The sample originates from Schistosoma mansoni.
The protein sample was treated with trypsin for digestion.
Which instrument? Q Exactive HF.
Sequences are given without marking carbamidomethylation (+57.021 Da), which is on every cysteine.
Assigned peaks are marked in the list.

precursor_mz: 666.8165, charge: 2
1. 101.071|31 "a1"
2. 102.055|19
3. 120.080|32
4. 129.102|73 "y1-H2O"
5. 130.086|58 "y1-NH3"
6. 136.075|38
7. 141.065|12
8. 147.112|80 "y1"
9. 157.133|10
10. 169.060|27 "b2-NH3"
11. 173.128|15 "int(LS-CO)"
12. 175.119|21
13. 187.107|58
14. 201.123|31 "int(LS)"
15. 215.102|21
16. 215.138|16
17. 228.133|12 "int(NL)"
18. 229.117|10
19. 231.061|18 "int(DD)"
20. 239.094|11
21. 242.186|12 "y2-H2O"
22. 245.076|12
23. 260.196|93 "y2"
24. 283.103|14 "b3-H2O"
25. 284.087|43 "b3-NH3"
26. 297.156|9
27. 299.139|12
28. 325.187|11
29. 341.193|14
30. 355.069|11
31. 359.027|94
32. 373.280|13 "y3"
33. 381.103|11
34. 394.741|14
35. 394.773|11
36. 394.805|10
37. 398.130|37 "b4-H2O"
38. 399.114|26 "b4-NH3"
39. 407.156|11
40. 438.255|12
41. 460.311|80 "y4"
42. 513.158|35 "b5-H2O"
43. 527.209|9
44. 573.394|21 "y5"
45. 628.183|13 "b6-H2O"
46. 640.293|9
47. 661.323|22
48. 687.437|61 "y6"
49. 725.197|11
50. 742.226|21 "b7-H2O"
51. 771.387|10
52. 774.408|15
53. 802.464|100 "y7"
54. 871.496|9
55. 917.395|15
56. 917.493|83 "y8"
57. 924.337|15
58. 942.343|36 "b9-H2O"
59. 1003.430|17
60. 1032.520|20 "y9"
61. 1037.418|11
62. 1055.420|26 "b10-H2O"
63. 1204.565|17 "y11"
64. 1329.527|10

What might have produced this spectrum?
QGDDN[Deamidated]DNLSILK [0.98]